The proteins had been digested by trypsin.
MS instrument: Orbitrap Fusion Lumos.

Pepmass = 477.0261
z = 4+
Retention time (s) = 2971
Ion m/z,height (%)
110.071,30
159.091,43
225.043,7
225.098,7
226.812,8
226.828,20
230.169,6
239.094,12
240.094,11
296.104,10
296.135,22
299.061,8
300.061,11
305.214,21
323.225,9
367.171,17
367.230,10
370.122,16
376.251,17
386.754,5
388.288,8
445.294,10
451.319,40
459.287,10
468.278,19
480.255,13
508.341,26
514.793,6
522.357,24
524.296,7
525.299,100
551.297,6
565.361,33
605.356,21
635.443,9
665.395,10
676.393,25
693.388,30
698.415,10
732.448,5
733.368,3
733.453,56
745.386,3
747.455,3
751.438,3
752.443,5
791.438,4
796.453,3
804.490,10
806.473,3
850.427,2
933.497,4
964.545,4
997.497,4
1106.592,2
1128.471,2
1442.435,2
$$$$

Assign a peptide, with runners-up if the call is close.
- [TMTpro]-YGPALASHAPQGK[TMTpro] [99%]

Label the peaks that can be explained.
110.071 (imm. H), 225.098 (SH internal), 296.135 (ASH internal), 305.214 (whole tag), 367.171 (ASHA internal), 367.230 (y4^2+), 451.319 (y1), 468.278 (b1), 508.341 (y2), 514.793 (y7^2+), 525.299 (b2), 665.395 (a4), 693.388 (b4), 733.453 (y4), 804.490 (y5), 806.473 (b5), 964.545 (b7)